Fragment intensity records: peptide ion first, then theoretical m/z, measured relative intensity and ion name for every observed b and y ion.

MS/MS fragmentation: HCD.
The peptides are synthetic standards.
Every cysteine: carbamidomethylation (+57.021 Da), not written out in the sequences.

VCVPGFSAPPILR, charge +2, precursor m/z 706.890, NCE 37
[175.119:80] (y1)
[260.106:539] (b2)
[288.203:20] (y2)
[359.175:30] (b3)
[498.340:20] (y4)
[527.806:30] (y10++)
[595.393:310] (y5)
[666.430:90] (y6)
[753.462:190] (y7)
[900.530:80] (y8)
[957.552:180] (y9)
[1054.604:999] (y10)
[1153.673:70] (y11)

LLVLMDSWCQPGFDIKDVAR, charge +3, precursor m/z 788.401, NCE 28
[175.119:60] (y1)
[227.175:999] (b2)
[246.156:50] (y2)
[326.244:569] (b3)
[345.224:90] (y3)
[439.328:130] (b4)
[460.251:80] (y4)
[482.267:10] (y8++)
[559.304:230] (y10++)
[570.368:30] (b5)
[588.346:60] (y5)
[623.333:40] (y11++)
[701.430:110] (y6)
[703.348:160] (y12++)
[772.427:20] (b7)
[796.388:110] (y13++)
[816.457:60] (y7)
[839.904:260] (y14++)
[897.417:440] (y15++)
[962.938:460] (y16++)
[1019.480:360] (y17++)
[1069.014:170] (y18++)
[1117.600:529] (y10)
[1125.556:10] (y19++)
[1245.659:40] (y11)
[1405.689:30] (y12)

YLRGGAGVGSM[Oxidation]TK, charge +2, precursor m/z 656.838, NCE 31
[147.113:869] (y1)
[248.160:999] (y2)
[395.196:170] (y3)
[416.227:180] (b9++)
[433.256:150] (b3)
[459.743:170] (b10++)
[482.228:120] (y4)
[539.249:470] (y5)
[575.306:140] (y12++)
[618.336:270] (b6)
[675.357:220] (b7)
[774.426:719] (b8)
[831.447:559] (b9)
[880.419:240] (y10)
[918.479:490] (b10)
[1065.515:490] (b11)
[1166.562:350] (b12)